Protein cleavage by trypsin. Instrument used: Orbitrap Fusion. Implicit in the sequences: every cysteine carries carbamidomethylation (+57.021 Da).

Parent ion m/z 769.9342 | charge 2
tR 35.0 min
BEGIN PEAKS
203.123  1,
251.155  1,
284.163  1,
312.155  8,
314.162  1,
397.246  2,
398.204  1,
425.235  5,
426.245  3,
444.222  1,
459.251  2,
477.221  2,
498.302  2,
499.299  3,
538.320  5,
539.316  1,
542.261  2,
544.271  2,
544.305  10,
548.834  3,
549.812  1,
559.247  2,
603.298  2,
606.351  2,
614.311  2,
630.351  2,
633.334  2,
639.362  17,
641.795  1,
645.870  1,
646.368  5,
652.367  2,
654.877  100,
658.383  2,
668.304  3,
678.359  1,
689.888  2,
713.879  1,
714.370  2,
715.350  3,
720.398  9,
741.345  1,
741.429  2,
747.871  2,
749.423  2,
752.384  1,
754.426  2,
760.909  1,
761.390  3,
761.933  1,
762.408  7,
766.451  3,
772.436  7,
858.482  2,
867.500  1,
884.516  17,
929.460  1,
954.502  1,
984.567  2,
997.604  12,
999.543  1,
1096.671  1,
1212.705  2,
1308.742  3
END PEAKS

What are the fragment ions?
y5 544.305
y8 +INL 884.516
y9 +I 997.604
y9^2 499.299
y10 +V 1096.671
y10^2 548.834
y11^2 +D 606.351
y12 +P 1308.742
y12^2 654.877
y13^2 +M 720.398
b5 542.261
y8-NH3 867.500
y12-H2O^2 645.870
y12-NH3^2 646.368
a2 203.123
PDV internal 312.155
PDGK internal 398.204
PDVI internal 425.235
PDVII internal 538.320
PDVIIN internal 652.367

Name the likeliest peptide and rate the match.
VMPDVIINLPDGKK
Match confidence: confident, 99%

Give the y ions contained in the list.
y5, y8, y9, y10, y11, y12 and y13.

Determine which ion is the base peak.
The ion observed at m/z 654.877 is y12^2. It represents the last 12 residues (PDVIINLPDGKK), charge 2+.

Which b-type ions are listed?
b5.

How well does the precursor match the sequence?
Theoretical m/z 769.9342; mass error 0.0 ppm.